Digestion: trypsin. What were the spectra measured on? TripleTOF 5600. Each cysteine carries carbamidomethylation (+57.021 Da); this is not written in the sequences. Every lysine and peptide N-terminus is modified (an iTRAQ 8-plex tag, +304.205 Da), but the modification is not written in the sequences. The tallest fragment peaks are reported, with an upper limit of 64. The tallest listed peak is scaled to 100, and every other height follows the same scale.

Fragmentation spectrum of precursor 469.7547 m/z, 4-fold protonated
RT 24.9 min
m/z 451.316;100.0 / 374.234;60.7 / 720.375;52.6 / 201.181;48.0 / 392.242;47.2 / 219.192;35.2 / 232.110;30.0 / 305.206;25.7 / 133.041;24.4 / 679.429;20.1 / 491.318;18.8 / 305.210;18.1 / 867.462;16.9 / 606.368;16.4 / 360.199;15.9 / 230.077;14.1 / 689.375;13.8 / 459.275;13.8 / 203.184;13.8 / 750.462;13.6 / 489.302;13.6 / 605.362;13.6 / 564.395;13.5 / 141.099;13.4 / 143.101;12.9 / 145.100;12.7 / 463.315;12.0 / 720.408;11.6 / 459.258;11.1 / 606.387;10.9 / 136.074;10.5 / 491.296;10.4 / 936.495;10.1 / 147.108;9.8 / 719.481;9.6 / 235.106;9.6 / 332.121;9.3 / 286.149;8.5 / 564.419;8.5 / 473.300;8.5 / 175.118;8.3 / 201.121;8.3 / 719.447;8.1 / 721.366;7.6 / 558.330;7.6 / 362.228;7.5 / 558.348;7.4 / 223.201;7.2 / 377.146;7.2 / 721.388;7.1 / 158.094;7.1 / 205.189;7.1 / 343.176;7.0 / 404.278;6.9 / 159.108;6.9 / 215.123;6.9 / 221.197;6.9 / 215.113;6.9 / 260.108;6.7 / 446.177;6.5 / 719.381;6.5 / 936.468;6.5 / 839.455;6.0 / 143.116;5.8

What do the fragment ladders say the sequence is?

At charge 4+, a precursor m/z of 469.7547 gives a neutral mass of 1874.990 Da.

y series, read from the C-terminus, beginning at water plus a proton (19.018):
y1 451.316: +432.298 = K(+304.21)
y2 564.395: +113.079 = L/I
y3 679.429: +115.034 = D
y4 750.462: +71.033 = A
From: last y ion; to: whole peptide (MH+); difference: 1125.53 = a gap of unknown composition

b ions, from the N-terminus, starting at a proton (1.007):
b1 392.242: +391.235 = S with the terminal +304.21
b2 491.318: +99.076 = V
b3 605.362: +114.044 = N
b4 720.375: +115.013 = D
b5 867.462: +147.087 = F

Joining the ladders at b 867.462 and y 750.462: 259.08 = perhaps C(+57.02) + V, or M + Q (order unknown)

So far the sequence reads SVNDF[gap 259.08]ADLK, with masses in place of the unread parts. Any L could be I.

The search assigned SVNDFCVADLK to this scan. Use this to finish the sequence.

259.08: C(cam)V, 259.099 by calculation
The peptide's calculated mass is 1875.002 Da.

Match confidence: 99%
Peak labels:
133.041	immonium C(cam)
305.210	intact tag
377.146	internal NDF
392.242	b1
451.316	y1
463.315	a2
473.300	b2-H2O
491.318	b2
564.395	y2
605.362	b3
679.429	y3
720.375	b4
750.462	y4
839.455	a5
867.462	b5